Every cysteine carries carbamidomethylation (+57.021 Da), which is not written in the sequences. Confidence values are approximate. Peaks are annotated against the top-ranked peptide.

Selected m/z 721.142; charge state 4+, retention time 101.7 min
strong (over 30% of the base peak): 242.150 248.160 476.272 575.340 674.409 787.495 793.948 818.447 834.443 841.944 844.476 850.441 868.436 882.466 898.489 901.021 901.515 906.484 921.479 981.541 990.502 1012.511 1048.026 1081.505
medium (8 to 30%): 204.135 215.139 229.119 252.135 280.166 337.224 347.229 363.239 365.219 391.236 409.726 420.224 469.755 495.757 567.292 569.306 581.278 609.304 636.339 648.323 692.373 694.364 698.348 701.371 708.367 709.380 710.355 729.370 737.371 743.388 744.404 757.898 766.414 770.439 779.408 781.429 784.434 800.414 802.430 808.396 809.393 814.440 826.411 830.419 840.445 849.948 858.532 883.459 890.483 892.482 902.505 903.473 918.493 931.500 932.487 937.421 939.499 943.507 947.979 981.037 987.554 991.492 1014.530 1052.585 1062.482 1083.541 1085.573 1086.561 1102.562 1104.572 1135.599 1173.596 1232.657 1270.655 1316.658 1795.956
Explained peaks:
int(IT) 215.139
int(VE) 229.119
b2 242.150
y2 248.160
b3-H2O 337.224
y3 347.229
y4 476.272
y5 575.340
b12 2+ 648.323
y6 674.409
b6 708.367
b7 779.408
y7 787.495
y15 2+ 793.948
b15-H2O 2+ 802.430
y16 2+ 844.476
b8 850.441
y8 858.532
b17 2+ 882.466
y17 2+ 901.021
y17 2+ 13C 901.515
b9-H2O 903.473
b9 921.479
b18 2+ 947.979
y18 2+ 981.037
b19 2+ 1012.511
b20 2+ 1048.026
b10 1081.505
b21 2+ 1104.572
Rank 1: LQISHEAAACITGLRAAMEALVVEVTK
Match confidence: 0.90
Modifications: only the fixed ones
Molecular formula: C124H213N35O39S2
Calculated monoisotopic mass: 2880.5201 Da
Taxon: Homo sapiens
Stretches of unproven order: L1-Q2, I3-E6, G13-A17, T26-K27

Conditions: organism=Homo sapiens. Sample details: strain: U2OS; treatment: hydroxyurea; time: 24 h; extract: His10-SUMO-2 conjugate purification (denaturing). Enzymatic digestion was performed using trypsin. Fragmentation mode: HCD.